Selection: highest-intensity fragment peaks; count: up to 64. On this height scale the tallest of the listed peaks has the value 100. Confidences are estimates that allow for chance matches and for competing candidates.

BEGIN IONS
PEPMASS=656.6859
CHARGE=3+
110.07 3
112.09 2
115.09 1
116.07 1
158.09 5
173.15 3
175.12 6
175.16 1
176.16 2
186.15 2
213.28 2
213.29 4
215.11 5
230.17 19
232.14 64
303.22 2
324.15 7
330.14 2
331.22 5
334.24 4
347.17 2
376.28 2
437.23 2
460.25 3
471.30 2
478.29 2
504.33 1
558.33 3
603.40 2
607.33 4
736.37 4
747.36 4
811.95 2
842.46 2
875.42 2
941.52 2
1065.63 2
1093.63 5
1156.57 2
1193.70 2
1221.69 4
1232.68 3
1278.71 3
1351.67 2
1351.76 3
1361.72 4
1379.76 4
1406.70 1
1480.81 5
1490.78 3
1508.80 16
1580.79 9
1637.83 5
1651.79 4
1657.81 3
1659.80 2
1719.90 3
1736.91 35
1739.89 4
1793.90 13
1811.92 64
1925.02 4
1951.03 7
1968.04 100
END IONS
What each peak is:
m/z 175.12: y1
m/z 232.14: y2
m/z 347.17: y3
m/z 460.25: y4
m/z 747.36: y7
m/z 875.42: y8
m/z 1232.68: y9
m/z 1361.72: y10
m/z 1490.78: y11
m/z 1637.83: y12
m/z 331.22: b1
m/z 478.29: b2
m/z 607.33: b3
m/z 736.37: b4
m/z 1093.63: b5
m/z 1221.69: b6
m/z 1278.71: b7
m/z 1379.76: b8
m/z 1508.80: b9
m/z 1736.91: b11
m/z 158.09: y1-NH3
m/z 215.11: y2-NH3
m/z 330.14: y3-NH3
m/z 1719.90: b11-NH3
m/z 303.22: a1
m/z 1065.63: a5
m/z 1193.70: a6
m/z 1351.76: a8
m/z 1480.81: a9
m/z 1968.04: p
m/z 112.09: R-NH3 immonium
m/z 230.17: intact tag
Top candidate: [+229.1629]-TFEEK[+229.1629]QGTEIDGR (very strong)
Molecular formula: C79[13C]8H140N20[15N]2O29
Bonds covered: 12 of 12
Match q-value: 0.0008
Taxon: Homo sapiens
Precursor neutral mass: 1967.036 Da
Order taken from the database: none

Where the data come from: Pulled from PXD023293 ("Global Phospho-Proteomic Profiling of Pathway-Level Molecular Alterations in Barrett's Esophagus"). The sample comes from Homo sapiens. Biopsies lysed in 8 M urea, homogenized, reduced/alkylated, trypsin digested, TMT-11plex labelled and pooled; offline reverse-phase fractionation (discovery cohort); TiO2 phosphopeptide enrichment; Easy nLC 1200 nanoflow LC on Q Exactive HF-X, HCD; MaxQuant search. Sample conditions: material: esophageal biopsy; multiplexed: Barrett's esophagus, paired adjacent normal and non-Barrett's control biopsies. The protein sample was treated with trypsin for digestion. Measurements were performed with Q Exactive HF-X as the instrument. Note that fragments of known charge are reported as if singly charged.